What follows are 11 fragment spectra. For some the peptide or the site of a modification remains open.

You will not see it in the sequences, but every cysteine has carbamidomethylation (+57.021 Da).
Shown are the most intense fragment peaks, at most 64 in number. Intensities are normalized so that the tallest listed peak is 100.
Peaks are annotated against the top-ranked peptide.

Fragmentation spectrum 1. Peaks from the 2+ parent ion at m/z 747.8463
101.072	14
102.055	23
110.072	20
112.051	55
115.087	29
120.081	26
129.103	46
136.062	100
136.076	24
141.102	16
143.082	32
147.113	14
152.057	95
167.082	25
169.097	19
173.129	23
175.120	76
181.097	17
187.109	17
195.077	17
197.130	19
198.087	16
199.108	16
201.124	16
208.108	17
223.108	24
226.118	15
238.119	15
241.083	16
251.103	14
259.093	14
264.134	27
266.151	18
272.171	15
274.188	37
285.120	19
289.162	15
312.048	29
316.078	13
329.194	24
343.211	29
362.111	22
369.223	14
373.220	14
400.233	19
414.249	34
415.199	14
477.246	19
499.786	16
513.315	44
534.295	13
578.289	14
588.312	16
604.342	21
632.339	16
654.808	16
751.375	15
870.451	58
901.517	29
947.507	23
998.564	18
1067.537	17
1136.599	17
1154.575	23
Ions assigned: y1 at 175.120, y8 at 870.451, y5 at 513.315, y4 at 414.249, b2 at 143.082, y3 at 343.211, a2 at 115.087, imm. E at 102.055, y12-H3PO4 at 1154.575, y9-H3PO4^2+ at 477.246, y11-H3PO4 at 1067.537
Leading candidate: AAVSGGT[+79.9663]PMEVAPAR with an M+1 precursor [85%]
Chemical formula: C59H101N18O23PS
Theoretical neutral mass: 1492.6745 Da
Bonds covered: 6 of 14
Organism: Neurospora crassa

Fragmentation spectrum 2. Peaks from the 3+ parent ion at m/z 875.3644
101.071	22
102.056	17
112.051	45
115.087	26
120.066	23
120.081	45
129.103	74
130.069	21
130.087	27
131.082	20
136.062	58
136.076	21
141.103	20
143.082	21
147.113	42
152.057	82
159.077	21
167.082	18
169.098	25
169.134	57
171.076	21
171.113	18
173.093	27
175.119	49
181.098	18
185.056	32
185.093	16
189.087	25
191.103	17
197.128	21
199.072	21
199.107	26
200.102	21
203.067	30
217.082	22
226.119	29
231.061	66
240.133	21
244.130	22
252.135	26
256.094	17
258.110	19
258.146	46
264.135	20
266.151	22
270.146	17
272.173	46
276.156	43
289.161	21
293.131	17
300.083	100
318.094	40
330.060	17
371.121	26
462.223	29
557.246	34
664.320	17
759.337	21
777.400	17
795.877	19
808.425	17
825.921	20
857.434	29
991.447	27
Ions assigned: b3-H2O at 300.083, y1-H2O at 129.103, b2 at 231.061, y2-H2O at 258.146, y2 at 276.156, y1 at 147.113, b3 at 318.094, a2 at 203.067, y4 at 462.223, y9 at 991.447, y1-NH3 at 130.087, b4-H2O at 371.121, int(PTA-H2O) at 252.135, y2-NH3^2+ at 130.069, int(PTA) at 270.146, y12-H3PO4^2+ at 664.320, imm. E at 102.056
Leading candidate: DDSASSSLS[+79.9663]PVAPRT[+79.9663]PTAMEADEK with an M+2 precursor [40%]; or DDSASS[+79.9663]SLSPVAPRT[+79.9663]PTAMEADEK with an M+2 precursor [15%]; or DDSASSS[+79.9663]LSPVAPRT[+79.9663]PTAMEADEK with an M+2 precursor [15%]; or DDSAS[+79.9663]SSLSPVAPRT[+79.9663]PTAMEADEK with an M+2 precursor [5%]

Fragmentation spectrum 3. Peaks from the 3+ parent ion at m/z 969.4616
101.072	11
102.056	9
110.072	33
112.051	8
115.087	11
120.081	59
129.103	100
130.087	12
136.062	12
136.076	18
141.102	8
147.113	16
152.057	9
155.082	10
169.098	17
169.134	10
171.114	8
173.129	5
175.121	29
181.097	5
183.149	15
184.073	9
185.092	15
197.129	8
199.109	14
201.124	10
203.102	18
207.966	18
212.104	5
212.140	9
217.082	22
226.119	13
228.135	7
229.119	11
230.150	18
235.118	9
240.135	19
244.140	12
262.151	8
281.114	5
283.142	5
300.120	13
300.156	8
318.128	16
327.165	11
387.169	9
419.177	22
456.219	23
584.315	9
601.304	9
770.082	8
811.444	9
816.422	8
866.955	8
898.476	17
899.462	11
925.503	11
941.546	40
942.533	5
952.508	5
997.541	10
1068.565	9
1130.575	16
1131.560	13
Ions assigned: imm. H at 110.072, y1 at 175.121, y4-H3PO4 at 456.219, b4 at 419.177, b2 at 203.102, y8-H3PO4 at 898.476, y21-H3PO4^2+ at 1130.575, b3 at 318.128, b2-H2O at 185.092, b3-H2O at 300.120, y2-H3PO4 at 244.140, imm. Q at 101.072, y9-H3PO4 at 997.541, y5-H3PO4 at 584.315, y10-H3PO4 at 1068.565, y7-H3PO4 at 811.444, imm. E at 102.056, y16-H3PO4^2+ at 866.955, y15-H3PO4^2+ at 816.422
Leading candidate: TTDTKPTDVDTPHSELAVSVQKPDS[+79.9663]R with an M+2 precursor [99%]
Chemical formula: C118H195N34O49P
Theoretical neutral mass: 2903.3550 Da
Bonds covered: 4 of 25
Organism: Neurospora crassa

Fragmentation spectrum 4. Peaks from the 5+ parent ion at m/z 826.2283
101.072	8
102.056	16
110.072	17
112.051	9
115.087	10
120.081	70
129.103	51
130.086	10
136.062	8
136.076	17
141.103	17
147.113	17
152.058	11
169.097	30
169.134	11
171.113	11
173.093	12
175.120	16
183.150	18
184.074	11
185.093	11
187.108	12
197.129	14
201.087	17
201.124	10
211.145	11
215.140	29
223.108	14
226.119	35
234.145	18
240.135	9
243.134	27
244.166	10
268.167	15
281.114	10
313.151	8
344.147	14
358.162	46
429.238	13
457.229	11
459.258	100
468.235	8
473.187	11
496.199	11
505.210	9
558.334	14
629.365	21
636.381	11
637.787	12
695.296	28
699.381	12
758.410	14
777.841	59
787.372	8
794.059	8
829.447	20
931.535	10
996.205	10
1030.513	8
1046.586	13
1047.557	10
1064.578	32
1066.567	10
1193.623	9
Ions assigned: y4 at 459.258, y1-H2O at 129.103, y6 at 629.365, y8 at 829.447, y2 at 234.145, y1 at 147.113, imm. E at 102.056, int(PAV) at 268.167, y7 at 758.410, y5 at 558.334, y3-NH3^2+ at 173.093, y1-NH3 at 130.086, y21^2+ at 1047.557, b10-H2O^2+ at 505.210, b5-H3PO4 at 468.235, int(PQS) at 313.151, imm. Q at 101.072
Leading candidate: ARGNS[+79.9663]TASTTLPIQQRPATATTNKPNGITPAVAEAVPQSK with an M+2 precursor [20%]; or ARGNSTAS[+79.9663]TTLPIQQRPATATTNKPNGITPAVAEAVPQSK with an M+2 precursor [10%]; or ARGNSTASTT[+79.9663]LPIQQRPATATTNKPNGITPAVAEAVPQSK with an M+2 precursor [5%]; or ARGNSTAST[+79.9663]TLPIQQRPATATTNKPNGITPAVAEAVPQSK with an M+2 precursor [5%]

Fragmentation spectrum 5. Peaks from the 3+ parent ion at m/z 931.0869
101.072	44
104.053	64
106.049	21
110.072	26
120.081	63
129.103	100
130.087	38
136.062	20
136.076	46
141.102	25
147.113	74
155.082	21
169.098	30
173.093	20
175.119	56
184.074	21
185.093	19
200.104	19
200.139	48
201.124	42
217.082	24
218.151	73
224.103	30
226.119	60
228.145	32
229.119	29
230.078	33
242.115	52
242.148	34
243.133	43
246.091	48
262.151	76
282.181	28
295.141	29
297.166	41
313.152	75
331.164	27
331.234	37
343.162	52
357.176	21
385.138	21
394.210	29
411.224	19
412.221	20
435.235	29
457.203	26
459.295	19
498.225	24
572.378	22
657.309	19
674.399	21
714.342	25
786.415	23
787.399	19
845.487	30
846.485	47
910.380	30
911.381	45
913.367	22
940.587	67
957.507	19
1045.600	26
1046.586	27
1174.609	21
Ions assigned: y2 at 262.151, b4-H2O at 313.152, imm. F at 120.081, y1 at 175.119, b3-H2O at 242.115, imm. Y at 136.076, imm. Q at 101.072, b4 at 331.164, imm. H at 110.072
Leading candidate: ASTAISELDGSDYFGASS[+79.9663]PVHQIDSR with an M+1 precursor [30%]; or ASTAISELDGSDYFGAS[+79.9663]SPVHQIDSR with an M+1 precursor [15%]; or ASTAISELDGSDY[+79.9663]FGASSPVHQIDSR with an M+1 precursor [5%]

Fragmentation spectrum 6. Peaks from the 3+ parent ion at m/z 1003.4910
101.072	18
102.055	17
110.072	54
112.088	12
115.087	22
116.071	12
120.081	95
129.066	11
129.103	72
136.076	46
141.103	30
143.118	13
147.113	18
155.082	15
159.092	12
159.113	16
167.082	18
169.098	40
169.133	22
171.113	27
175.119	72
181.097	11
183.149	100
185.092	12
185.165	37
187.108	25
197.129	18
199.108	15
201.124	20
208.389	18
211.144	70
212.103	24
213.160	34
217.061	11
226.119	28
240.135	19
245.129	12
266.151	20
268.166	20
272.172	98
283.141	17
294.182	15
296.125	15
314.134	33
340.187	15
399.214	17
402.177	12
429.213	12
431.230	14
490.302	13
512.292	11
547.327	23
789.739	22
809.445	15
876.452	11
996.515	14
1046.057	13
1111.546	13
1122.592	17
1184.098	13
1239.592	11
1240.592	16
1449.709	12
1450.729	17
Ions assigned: imm. F at 120.081, y1-H2O at 129.103, imm. H at 110.072, y5 at 547.327, y1 at 147.113, a1 at 101.072, y3^2+ at 197.129, imm. E at 102.055, y2 at 294.182, y4 at 490.302
Leading candidate: QLHEESSFVSNPAPSVVVQT[+79.9663]MLGPVFK with an M+1 precursor [15%]; or QLHEESS[+79.9663]FVSNPAPSVVVQTMLGPVFK with an M+1 precursor [10%]; or QLHEES[+79.9663]SFVSNPAPSVVVQTMLGPVFK with an M+1 precursor [5%]

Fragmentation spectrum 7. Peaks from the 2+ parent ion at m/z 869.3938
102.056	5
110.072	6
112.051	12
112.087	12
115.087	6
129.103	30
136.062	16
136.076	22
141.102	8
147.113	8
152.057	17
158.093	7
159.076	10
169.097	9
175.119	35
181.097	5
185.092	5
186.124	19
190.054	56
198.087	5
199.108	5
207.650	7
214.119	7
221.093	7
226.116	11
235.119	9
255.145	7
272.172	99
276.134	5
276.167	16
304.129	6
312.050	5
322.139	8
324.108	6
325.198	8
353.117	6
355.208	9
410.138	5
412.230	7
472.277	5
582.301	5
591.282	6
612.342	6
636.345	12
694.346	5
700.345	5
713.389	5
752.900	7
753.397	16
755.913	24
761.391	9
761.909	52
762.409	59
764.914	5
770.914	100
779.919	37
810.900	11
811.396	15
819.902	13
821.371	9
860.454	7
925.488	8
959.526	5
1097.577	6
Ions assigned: y1 at 175.119, precursor-H3PO4^2+ at 819.902, imm. R-NH3 at 112.087, y8 at 761.391, b3-H3PO4 at 325.198, y9 at 860.454, y1-NH3 at 158.093, b2 at 324.108, y6 at 591.282, y10 at 959.526
Leading candidate: RS[+79.9663]VTSS[+79.9663]VVGLSNGSAR with an M+1 precursor [45%]; or RS[+79.9663]VTS[+79.9663]SVVGLSNGSAR with an M+1 precursor [20%]; or RS[+79.9663]VT[+79.9663]SSVVGLSNGSAR with an M+1 precursor [10%]; or RSVTS[+79.9663]S[+79.9663]VVGLSNGSAR with an M+1 precursor [5%]

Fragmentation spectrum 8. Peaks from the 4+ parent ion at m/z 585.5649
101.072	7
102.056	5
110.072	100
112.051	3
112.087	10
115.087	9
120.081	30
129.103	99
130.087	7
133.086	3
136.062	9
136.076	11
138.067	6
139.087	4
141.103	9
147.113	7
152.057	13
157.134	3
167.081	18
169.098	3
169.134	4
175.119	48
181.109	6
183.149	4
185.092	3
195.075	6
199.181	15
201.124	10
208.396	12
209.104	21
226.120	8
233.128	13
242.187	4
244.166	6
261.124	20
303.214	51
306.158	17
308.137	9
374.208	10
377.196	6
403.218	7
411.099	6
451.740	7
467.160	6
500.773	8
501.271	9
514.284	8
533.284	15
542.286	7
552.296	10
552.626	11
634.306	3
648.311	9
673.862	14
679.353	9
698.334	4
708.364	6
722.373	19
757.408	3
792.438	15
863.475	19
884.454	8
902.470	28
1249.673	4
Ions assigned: imm. H at 110.072, y2 at 303.214, y1 at 175.119, y8 at 902.470, a2 at 199.181, y12^2+ at 673.862, imm. Y at 136.076, imm. R-NH3 at 112.087, int(PYL) at 374.208, b18^3+ at 679.353, y8-H2O at 884.454, y7^2+ at 403.218, imm. Q at 101.072, y8^2+ at 451.740, y13-H3PO4^2+ at 708.364, imm. E at 102.056, b3-H2O^2+ at 169.134, y11 at 1249.673
Leading candidate: LLKPYLPS[+79.9663]PPLHPSEQASKR with an M+1 precursor [40%]; or LLKPY[+79.9663]LPSPPLHPSEQASKR with an M+1 precursor [5%]

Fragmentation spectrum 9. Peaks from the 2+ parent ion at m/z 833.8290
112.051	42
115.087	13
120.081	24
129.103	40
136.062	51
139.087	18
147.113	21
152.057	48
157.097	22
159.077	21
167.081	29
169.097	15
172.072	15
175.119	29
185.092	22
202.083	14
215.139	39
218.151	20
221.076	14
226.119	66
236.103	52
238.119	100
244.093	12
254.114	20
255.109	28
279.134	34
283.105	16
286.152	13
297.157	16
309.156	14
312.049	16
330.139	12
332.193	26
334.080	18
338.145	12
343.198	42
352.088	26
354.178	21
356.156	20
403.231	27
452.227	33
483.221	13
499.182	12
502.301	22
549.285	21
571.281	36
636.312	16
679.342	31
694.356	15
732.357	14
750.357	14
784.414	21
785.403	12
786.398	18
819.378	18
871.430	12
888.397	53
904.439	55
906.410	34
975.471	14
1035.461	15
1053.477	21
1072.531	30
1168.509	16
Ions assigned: y9-H3PO4 at 906.410, y2 at 279.134, b3-H2O at 255.109, imm. F at 120.081, b2 at 159.077, y5 at 549.285, y10-H3PO4 at 1053.477, y8-H3PO4 at 819.378, y6 at 636.312, y11-H3PO4 at 1168.509, y7-H2O at 732.357, y7 at 750.357, b4 at 330.139, b6-NH3 at 499.182
Leading candidate: TGNGADFSS[+79.9663]NSGGRPY [95%]; or TGNGADFS[+79.9663]SNSGGRPY [5%]
Chemical formula: C65H96N21O29P
Theoretical neutral mass: 1665.6420 Da
Bonds covered: 6 of 15
Organism: Neurospora crassa

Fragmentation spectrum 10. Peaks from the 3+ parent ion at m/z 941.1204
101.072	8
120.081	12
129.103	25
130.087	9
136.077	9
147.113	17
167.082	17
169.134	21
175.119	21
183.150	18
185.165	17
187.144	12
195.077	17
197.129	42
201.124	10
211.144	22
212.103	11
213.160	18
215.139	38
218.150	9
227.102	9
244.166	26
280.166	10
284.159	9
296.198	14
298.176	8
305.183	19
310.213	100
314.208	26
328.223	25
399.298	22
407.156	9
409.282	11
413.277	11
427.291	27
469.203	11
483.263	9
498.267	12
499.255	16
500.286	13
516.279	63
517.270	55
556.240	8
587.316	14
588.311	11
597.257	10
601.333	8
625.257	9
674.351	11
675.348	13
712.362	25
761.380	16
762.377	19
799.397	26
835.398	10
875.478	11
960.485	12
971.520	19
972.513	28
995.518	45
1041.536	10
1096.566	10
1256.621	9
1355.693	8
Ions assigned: y9 at 995.518, a2 at 215.139, y7 at 799.397, y2 at 244.166, y6 at 712.362, y1-H2O at 129.103, y1 at 147.113, y4 at 500.286, y9^2+ at 498.267, int(PDQQ) at 469.203, y10 at 1096.566, b8-NH3 at 835.398, int(TPV-H2O) at 280.166, int(PVS) at 284.159, y1-NH3 at 130.087, b6-NH3 at 625.257, int(TPV) at 298.176, imm. Q at 101.072
Leading candidate: LENNGNPLPLPS[+79.9663]PETATPVSPDQQPK with an M+1 precursor [50%]; or LENNGNPLPLPSPET[+79.9663]ATPVSPDQQPK with an M+1 precursor [25%]; or LENN[+0.9840]GNPLPLPS[+79.9663]PETATPVSPDQQPK [10%]
Organism: Neurospora crassa

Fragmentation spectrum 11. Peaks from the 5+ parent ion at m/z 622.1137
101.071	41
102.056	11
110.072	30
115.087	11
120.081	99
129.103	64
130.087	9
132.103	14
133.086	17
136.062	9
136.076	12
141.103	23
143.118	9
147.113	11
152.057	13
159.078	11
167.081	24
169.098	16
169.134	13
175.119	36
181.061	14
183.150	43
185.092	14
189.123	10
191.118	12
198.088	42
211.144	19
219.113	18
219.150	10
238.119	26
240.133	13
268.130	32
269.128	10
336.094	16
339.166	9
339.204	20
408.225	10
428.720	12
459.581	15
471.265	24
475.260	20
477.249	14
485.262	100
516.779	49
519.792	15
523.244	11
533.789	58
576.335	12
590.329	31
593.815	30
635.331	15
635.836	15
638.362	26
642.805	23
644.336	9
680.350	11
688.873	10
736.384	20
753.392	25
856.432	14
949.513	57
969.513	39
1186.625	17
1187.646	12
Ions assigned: b9^2+ at 485.262, imm. F at 120.081, b10^2+ at 533.789, y8 at 949.513, y9-H3PO4^2+ at 516.779, int(LP-CO) at 183.150, imm. Q at 101.071, b9 at 969.513, y1 at 175.119, b11^2+ at 590.329, y11-H3PO4^2+ at 593.815, imm. H at 110.072, y5 at 638.362, y6 at 753.392, int(PS-H2O) at 167.081, y11^2+ at 642.805, b3-H2O^2+ at 141.103, int(PIQ) at 339.204, y14-H3PO4^2+ at 736.384, y8^2+ at 475.260, int(LP) at 211.144, y11-H3PO4 at 1186.625, int(AP) at 169.098, int(PGT[+79.9663]) at 336.094, b8 at 856.432, int(PS) at 185.092, int(AAP) at 240.133, b8^2+ at 428.720, int(SA) at 159.078, imm. E at 102.056, b13-H2O^2+ at 688.873, y12-H3PO4^2+ at 644.336
Leading candidate: KLGHSEFGLPIQSAAPSTPGT[+79.9663]PVDSTFKR with an M+1 precursor [90%]
Chemical formula: C135H214N37O45P
Theoretical neutral mass: 3104.5332 Da
Bonds covered: 9 of 28
Organism: Neurospora crassa

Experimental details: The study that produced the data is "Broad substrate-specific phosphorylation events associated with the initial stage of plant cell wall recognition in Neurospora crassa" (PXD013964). Biological source: Neurospora crassa. The peptides come from proteins digested with trypsin. The spectra were recorded on Q Exactive.